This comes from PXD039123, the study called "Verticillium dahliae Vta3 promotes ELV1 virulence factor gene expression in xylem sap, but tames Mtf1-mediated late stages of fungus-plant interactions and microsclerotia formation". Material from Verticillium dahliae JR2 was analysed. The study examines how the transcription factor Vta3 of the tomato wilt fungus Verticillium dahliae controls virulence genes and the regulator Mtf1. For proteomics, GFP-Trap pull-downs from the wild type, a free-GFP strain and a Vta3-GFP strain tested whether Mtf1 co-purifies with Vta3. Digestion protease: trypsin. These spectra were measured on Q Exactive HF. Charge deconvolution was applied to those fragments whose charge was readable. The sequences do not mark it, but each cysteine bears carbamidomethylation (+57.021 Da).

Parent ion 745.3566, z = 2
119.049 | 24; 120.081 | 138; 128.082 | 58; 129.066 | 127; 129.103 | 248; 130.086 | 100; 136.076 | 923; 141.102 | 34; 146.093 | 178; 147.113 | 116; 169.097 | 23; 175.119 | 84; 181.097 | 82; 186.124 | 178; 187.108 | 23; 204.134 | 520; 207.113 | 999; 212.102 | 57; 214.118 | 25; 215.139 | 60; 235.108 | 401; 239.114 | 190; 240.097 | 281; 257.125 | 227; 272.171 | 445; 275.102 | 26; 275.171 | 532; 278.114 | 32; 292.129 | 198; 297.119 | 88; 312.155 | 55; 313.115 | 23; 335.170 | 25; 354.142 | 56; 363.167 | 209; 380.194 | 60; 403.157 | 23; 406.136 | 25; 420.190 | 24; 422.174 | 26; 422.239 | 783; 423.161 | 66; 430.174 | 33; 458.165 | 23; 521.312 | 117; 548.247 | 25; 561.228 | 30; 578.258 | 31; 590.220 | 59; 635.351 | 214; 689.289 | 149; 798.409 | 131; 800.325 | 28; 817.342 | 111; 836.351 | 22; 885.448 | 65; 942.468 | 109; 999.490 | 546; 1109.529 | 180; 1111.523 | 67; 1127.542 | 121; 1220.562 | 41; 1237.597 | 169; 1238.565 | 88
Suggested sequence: AYQQGGSYNVFAGK (secure)
Chemical formula: C67H96N18O21
Precursor error: -0.7 ppm
Matched intensity: 74%
Bond coverage: 12 of 13
From protein: Cytochrome b5 heme-binding domain-containing protein (BJF96_g7278, A0A2J8CLS5)
Protein's organism: Verticillium dahliae
Measured neutral mass: 1488.699 Da
Interpreted peaks: 207.113 [a2] | 136.076 [imm(Y)] | 422.239 [y4] | 999.490 [y10] | 275.171 [y3] | 204.134 [y2] | 235.108 [b2] | 129.103 [y1-H2O] | 257.125 [QQ internal] | 635.351 [y6] | 363.167 [b3] | 292.129 [YQ internal] | 1109.529 [y11-H2O] | 186.124 [y2-H2O] | 1237.597 [y12-H2O] | 120.081 [imm(F)] | 798.409 [y7] | 129.066 [AG internal] | 1127.542 [y11] | 521.312 [y5] | 147.113 [y1] | 942.468 [y9] | 130.086 [y1-NH3] | 885.448 [y8] | 278.114 [YN internal] | 548.247 [b5] | 214.118 [NV internal] | 335.170 [a3] | 420.190 [YQQ internal] | 187.108 [y2-NH3]